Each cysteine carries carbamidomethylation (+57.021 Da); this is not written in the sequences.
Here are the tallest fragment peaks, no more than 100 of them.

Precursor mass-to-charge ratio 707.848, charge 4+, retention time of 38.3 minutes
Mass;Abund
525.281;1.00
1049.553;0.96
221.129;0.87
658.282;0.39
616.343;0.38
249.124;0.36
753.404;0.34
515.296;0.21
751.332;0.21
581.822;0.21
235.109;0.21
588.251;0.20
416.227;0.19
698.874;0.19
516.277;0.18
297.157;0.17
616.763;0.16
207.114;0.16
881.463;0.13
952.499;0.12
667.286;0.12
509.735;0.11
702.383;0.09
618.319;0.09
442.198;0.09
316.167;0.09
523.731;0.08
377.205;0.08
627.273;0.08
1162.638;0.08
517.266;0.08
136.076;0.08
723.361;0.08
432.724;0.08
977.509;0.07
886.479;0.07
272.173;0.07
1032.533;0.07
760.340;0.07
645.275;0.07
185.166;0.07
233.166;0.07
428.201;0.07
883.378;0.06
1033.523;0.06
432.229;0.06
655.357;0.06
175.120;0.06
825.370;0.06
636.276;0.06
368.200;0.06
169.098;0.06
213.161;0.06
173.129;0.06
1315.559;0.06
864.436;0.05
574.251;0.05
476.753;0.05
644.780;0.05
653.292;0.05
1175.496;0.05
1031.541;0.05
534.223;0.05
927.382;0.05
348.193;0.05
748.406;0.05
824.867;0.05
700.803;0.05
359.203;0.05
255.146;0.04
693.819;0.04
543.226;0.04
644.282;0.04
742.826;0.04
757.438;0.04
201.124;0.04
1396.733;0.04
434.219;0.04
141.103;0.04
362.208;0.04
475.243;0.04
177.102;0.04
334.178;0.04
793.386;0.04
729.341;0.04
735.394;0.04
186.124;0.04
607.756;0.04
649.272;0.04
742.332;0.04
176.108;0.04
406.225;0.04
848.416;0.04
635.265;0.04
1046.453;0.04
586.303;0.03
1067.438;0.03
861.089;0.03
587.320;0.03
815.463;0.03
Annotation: 175.120 is y1 +R | 272.173 is y2 +P | 359.203 is y3 +S | 416.227 is y4 +G | 515.296 is y5 +V | 616.343 is y6 +T | 753.404 is y7 +H | 377.205 is y7(2+) | 881.463 is y8 +Q | 952.499 is y9 +A | 476.753 is y9(2+) | 1049.553 is y10 +P | 525.281 is y10(2+) | 1162.638 is y11 +L | 581.822 is y11(2+) | 655.357 is y12(2+) +F | 1396.733 is y13 +S | 698.874 is y13(2+) | 748.406 is y14(2+) +V | 249.124 is b2 +TF | 362.208 is b3 +L | 586.303 is b5 +SH | 723.361 is b6 +H | 442.198 is b7(2+) +C | 1046.453 is b8 +Y | 523.731 is b8(2+) | 1175.496 is b9 +E | 588.251 is b9(2+) | 616.763 is b10(2+) +G | 667.286 is b11(2+) +T | 760.340 is b13(2+) +VS | 255.146 is y2-NH3 | 735.394 is y7-H2O | 368.200 is y7-H2O(2+) | 864.436 is y8-NH3 | 432.229 is y8-H2O(2+) | 432.724 is y8-NH3(2+) | 1031.541 is y10-H2O | 1032.533 is y10-NH3 | 516.277 is y10-H2O(2+) | 607.756 is b10-H2O(2+) | 1315.559 is b11-H2O | 658.282 is b11-H2O(2+) | 751.332 is b13-H2O(2+) | 824.867 is b14-H2O(2+) | 221.129 is a2 | 141.103 is internal PA-CO | 169.098 is internal PA | 173.129 is internal LS-CO | 201.124 is internal LS | 207.114 is internal SF-CO | 235.109 is internal SF | 297.157 is internal PAQ | 316.167 is internal VSF-H2O | 334.178 is internal VSF | 348.193 is internal FLS | 434.219 is internal PAQH | 475.243 is internal LSHH | 136.076 is immonium Y | 825.370 is b14-H2O(2+)+i
Best hit: TFLSHHCYEGTVSFLPAQHTVGSPR 0.99
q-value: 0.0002 | Species: Homo sapiens | Measured neutral mass: 2827.363 Da | Order not fixed by the main ion series: T1-F2, S4-H5

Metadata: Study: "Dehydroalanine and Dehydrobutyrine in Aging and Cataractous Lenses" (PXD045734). Material from Homo sapiens was analysed. Lens regions homogenized and split into water-soluble, urea-soluble and urea-insoluble fractions; reduced, alkylated, trypsin-digested, STAGE-tip cleaned; nanoLC C18 90-min gradient, Q Exactive Plus, data-dependent HCD MS/MS. Recorded for this sample: material: lens fiber cells; extract: urea-insoluble fraction; lens region: outer nucleus. For digestion, trypsin was used. Dissociation method: HCD.